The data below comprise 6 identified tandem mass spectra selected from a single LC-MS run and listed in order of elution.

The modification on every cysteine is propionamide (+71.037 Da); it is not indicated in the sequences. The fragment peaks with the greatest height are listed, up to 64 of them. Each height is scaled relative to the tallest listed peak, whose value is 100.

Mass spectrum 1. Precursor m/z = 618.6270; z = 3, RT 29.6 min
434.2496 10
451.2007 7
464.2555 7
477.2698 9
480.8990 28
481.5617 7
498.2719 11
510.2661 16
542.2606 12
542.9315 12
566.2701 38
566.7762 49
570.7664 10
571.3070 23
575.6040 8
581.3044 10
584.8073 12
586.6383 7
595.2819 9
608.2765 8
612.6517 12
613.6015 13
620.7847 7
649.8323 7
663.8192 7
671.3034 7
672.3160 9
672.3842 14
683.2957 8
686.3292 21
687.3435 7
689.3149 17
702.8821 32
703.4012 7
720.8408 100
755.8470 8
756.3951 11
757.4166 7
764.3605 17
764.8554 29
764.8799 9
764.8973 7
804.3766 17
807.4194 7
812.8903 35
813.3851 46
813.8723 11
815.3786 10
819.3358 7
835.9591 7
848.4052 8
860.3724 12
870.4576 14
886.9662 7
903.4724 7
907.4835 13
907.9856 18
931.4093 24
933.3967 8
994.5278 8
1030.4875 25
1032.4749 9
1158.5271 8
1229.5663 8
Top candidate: ASAPSPNAQVACDHCLK, 0.99
Calculated monoisotopic mass: 1852.8560 Da | Explained intensity: 49% | Cleavages seen: 13 of 16 | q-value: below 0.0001
Fragment matches:
* 434.25 = y3
* 510.27 = int PNAQV
* 542.26 = y14+++
* 570.77 = y9-H2O++
* 571.31 = y4
* 581.30 = int PNAQVA
* 595.28 = int PSPNAQ
* 608.28 = b7-NH3
* 672.32 = y11++
* 686.33 = y5
* 720.84 = y12++
* 755.85 = y13-NH3++
* 764.36 = y13++
* 764.86 = y13++ 13C
* 804.38 = y14-NH3++
* 812.89 = y14++
* 813.39 = y14++ 13C
* 848.41 = y15++
* 860.37 = y6
* 931.41 = y7
* 1030.49 = y8
* 1158.53 = y9
* 1229.57 = y10

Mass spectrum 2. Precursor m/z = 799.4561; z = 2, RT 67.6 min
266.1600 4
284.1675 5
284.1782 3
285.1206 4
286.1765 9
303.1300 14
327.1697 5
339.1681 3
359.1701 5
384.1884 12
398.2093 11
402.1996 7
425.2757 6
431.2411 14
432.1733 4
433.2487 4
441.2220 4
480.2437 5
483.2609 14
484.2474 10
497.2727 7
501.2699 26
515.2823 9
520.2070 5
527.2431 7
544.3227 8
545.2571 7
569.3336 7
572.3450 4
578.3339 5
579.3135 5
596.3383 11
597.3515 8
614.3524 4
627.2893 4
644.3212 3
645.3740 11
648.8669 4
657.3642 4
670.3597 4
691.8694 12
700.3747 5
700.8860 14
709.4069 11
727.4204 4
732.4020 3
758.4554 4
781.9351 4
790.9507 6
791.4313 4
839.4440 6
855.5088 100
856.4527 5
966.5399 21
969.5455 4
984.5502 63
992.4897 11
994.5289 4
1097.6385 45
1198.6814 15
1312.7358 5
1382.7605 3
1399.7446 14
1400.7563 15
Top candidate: VVSNTIEPLTLFHK, 0.99
Calculated monoisotopic mass: 1596.8875 Da | Explained intensity: 70% | Cleavages seen: 11 of 13 | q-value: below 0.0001
Fragment matches:
* 266.16 = y2-H2O
* 284.17 = y2
* 285.12 = int SNT-H2O
* 286.18 = b3
* 303.13 = int SNT
* 402.20 = int VSNT
* 425.28 = int PLTL
* 431.24 = y3
* 483.26 = b5-H2O
* 484.25 = b5-NH3
* 501.27 = b5
* 544.32 = y4
* 572.35 = int PLTLF
* 596.34 = b6-H2O
* 614.35 = b6
* 645.37 = y5
* 691.87 = y12-NH3++
* 700.37 = y12++
* 709.41 = int PLTLFH
* 758.46 = y6
* 790.95 = precursor-NH3++
* 855.51 = y7
* 966.54 = y8-H2O
* 984.55 = y8
* 1097.64 = y9
* 1198.68 = y10
* 1312.74 = y11
* 1399.74 = y12
* 1400.76 = y12 13C

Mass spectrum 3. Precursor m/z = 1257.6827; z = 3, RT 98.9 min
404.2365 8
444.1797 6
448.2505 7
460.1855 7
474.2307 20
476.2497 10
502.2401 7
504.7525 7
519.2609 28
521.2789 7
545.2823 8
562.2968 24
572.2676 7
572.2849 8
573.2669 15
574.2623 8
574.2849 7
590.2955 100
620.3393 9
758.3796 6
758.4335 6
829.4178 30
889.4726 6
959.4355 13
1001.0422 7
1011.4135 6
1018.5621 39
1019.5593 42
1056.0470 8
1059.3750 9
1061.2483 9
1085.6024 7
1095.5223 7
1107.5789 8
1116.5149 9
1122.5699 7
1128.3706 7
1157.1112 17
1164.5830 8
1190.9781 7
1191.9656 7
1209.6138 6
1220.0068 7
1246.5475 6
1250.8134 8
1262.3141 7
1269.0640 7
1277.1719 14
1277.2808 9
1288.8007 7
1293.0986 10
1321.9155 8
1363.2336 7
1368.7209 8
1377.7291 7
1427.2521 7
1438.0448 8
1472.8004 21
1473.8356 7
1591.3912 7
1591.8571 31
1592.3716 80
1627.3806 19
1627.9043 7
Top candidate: NSFGLAPAAPLQVHAPLSPNQTVEISLPLSTVGSVMK, 0.90
Calculated monoisotopic mass: 3770.0077 Da | Explained intensity: 40% | Cleavages seen: 9 of 36 | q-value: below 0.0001
Fragment matches:
* 519.26 = b5
* 521.28 = y5
* 562.30 = a6
* 572.28 = b6-H2O
* 573.27 = b6-NH3
* 590.30 = b6
* 620.34 = y6
* 758.38 = b8
* 829.42 = b9
* 1018.56 = y10
* 1019.56 = y10 13C
* 1056.05 = b21++
* 1277.17 = b25++
* 1368.72 = b27-NH3++
* 1591.39 = y31++

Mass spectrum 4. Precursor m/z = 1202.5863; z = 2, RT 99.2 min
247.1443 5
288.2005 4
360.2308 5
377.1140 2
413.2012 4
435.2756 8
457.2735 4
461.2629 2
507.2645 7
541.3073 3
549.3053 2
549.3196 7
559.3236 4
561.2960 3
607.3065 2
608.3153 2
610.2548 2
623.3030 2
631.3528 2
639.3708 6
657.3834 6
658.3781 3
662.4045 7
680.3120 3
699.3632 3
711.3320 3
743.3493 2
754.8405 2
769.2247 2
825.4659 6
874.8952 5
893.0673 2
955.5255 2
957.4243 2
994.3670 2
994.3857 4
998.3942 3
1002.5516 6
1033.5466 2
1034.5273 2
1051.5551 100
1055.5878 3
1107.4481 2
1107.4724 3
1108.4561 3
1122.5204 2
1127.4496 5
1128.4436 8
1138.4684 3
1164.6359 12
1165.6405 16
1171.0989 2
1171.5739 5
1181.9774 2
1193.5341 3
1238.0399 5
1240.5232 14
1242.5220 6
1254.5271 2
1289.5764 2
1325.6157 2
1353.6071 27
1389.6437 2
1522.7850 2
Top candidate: VFIM(ox)DSCDELIPEYLNFIR, 0.99
Calculated monoisotopic mass: 2403.1491 Da | Explained intensity: 64% | Cleavages seen: 12 of 18 | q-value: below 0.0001
Fragment matches:
* 247.14 = b2
* 288.20 = y2
* 360.23 = b3
* 377.11 = int DSC
* 435.28 = y3
* 507.26 = b4
* 549.32 = y4
* 639.37 = y10++
* 662.40 = y5
* 825.47 = y6
* 998.39 = b8
* 1033.55 = y8-H2O
* 1034.53 = y8-NH3
* 1051.56 = y8
* 1127.45 = b9
* 1164.64 = y9
* 1165.64 = y9 13C
* 1240.52 = b10
* 1325.62 = a11
* 1353.61 = b11

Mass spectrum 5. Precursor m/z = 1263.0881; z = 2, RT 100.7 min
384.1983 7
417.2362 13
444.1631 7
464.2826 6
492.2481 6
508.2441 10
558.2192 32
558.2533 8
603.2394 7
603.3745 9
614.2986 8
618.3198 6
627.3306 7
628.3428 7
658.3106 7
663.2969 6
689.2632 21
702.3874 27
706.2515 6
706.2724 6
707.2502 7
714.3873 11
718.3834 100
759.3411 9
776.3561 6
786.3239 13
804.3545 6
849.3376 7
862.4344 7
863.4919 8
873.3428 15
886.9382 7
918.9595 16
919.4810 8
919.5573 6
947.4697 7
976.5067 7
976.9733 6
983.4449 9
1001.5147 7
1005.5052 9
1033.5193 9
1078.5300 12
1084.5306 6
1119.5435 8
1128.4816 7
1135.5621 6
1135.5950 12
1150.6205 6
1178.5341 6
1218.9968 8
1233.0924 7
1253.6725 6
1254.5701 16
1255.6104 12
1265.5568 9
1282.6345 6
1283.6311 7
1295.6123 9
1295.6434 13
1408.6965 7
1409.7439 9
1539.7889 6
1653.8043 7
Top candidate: (pyro)-QFDSPMPSPFQGGSFTLPLDVM(ox)K, 0.90
Calculated monoisotopic mass: 2524.1654 Da | Explained intensity: 34% | Cleavages seen: 7 of 22 | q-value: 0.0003
Fragment matches:
* 508.24 = y4
* 558.22 = b5
* 689.26 = b6
* 718.38 = y6
* 786.32 = b7
* 873.34 = b8
* 918.96 = y17++
* 1254.57 = precursor-NH3++
* 1408.70 = y13

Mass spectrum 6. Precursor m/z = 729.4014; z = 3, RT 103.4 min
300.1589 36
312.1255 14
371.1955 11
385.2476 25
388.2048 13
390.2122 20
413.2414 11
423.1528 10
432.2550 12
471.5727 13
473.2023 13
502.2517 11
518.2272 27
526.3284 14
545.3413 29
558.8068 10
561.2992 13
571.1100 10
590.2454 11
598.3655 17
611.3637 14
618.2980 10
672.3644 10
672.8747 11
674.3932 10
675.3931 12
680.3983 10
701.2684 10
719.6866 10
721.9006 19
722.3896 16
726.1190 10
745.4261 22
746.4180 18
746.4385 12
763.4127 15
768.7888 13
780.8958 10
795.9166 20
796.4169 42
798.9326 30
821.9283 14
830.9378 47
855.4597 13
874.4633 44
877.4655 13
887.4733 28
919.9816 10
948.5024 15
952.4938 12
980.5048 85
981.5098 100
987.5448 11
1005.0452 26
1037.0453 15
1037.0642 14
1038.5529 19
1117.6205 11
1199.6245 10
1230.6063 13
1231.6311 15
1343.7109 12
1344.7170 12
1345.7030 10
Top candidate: ILGELAM(ox)VLDQIEAELEKR, 0.99
Calculated monoisotopic mass: 2185.1664 Da | Explained intensity: 44% | Cleavages seen: 12 of 18 | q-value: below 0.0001
Fragment matches:
* 371.20 = int QIE
* 385.25 = a4
* 413.24 = b4
* 432.26 = y3
* 526.33 = b5
* 545.34 = y4
* 672.36 = y11++
* 674.39 = y5
* 680.40 = b7-CH4SO
* 721.90 = y12++
* 745.43 = y6
* 798.93 = y14-CH4SO++
* 821.93 = y14-H2O++
* 830.94 = y14++
* 874.46 = y7
* 887.47 = y15++
* 948.50 = y17-CH4SO++
* 980.50 = y17++
* 987.54 = y8
* 1005.05 = y18-CH4SO++
* 1037.05 = y18++
* 1199.62 = b11
* 1343.71 = y11
* 1344.72 = y11 13C

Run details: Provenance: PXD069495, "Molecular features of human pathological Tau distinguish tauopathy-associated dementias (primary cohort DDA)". The sample material stems from Homo sapiens. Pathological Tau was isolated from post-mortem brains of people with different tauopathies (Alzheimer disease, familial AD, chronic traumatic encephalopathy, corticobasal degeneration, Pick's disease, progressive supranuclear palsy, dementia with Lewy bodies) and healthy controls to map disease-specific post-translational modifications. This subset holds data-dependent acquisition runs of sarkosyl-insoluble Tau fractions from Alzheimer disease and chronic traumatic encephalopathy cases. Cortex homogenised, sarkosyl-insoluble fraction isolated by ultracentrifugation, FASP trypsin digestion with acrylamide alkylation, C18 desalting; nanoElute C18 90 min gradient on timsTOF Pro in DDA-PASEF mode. Conditions of this sample: material: cerebral cortex; clinical group: Alzheimer disease; extract: sarkosyl-insoluble fraction. Digestion protease: trypsin. Analysis was carried out on timsTOF Pro.